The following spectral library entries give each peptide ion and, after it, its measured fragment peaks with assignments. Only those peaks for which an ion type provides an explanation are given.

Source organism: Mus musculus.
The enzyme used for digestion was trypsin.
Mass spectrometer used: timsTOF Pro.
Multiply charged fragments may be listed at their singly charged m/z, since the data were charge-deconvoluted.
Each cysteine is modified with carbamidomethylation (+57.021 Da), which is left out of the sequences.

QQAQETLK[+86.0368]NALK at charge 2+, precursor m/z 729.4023
Masse 240.096, Int. 1 b2-NH3
Masse 328.159, Int. 3 b3
Masse 331.234, Int. 2 y3
Masse 359.154, Int. 1 internal QET
Masse 428.254, Int. 1 y4-NH3
Masse 430.194, Int. 1 internal AQET
Masse 439.192, Int. 2 b4-NH3
Masse 445.278, Int. 6 y4
Masse 456.222, Int. 3 b4
Masse 568.240, Int. 6 b5-NH3
Masse 601.344, Int. 1 y10++
Masse 659.407, Int. 9 y5
Masse 665.375, Int. 1 y11++
Masse 772.495, Int. 3 y6
Masse 782.367, Int. 2 b7-NH3
Masse 873.546, Int. 15 y7
Masse 996.507, Int. 3 b8-NH3
Masse 1002.583, Int. 12 y8
Masse 1013.519, Int. 1 b8
Masse 1112.633, Int. 3 y9-H2O
Masse 1130.642, Int. 6 y9
Masse 1180.587, Int. 2 b10-H2O
Masse 1201.680, Int. 9 y10
Masse 1457.795, Int. 100 parent
Match probability: 0.90

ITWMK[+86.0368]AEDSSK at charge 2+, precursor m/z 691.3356
Masse 383.209, Int. 4 b3-H2O
Masse 401.216, Int. 4 b3
Masse 418.190, Int. 2 y4-H2O
Masse 530.243, Int. 1 internal K[+86.0368]AED
Masse 547.225, Int. 1 y5-H2O
Masse 565.242, Int. 2 y5
Masse 626.288, Int. 2 y10-NH3++
Masse 636.280, Int. 19 y6
Masse 728.384, Int. 2 b5-H2O
Masse 746.382, Int. 5 b5
Masse 832.402, Int. 2 y7-H2O
Masse 850.414, Int. 21 y7
Masse 981.456, Int. 21 y8
Masse 1131.498, Int. 2 b9-NH3
Masse 1149.512, Int. 2 y9-H2O
Masse 1167.535, Int. 50 y9
Masse 1268.580, Int. 13 y10
Masse 1381.667, Int. 100 parent
Match probability: 0.90

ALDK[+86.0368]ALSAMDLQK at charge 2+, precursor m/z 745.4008
Masse 258.143, Int. 1 y2-NH3
Masse 496.274, Int. 2 b4-H2O
Masse 503.286, Int. 3 y4
Masse 514.291, Int. 5 b4
Masse 557.332, Int. 2 a5
Masse 567.312, Int. 1 b5-H2O
Masse 585.326, Int. 11 b5
Masse 634.319, Int. 5 y5
Masse 653.343, Int. 2 y11++
Masse 698.411, Int. 5 b6
Masse 705.360, Int. 7 y6
Masse 736.895, Int. 3 parent-NH3++
Masse 785.440, Int. 1 b7
Masse 792.396, Int. 16 y7
Masse 905.478, Int. 15 y8
Masse 976.518, Int. 12 y9
Masse 1190.644, Int. 5 y10
Masse 1305.663, Int. 2 y11
Masse 1489.788, Int. 100 parent
Match probability: 0.90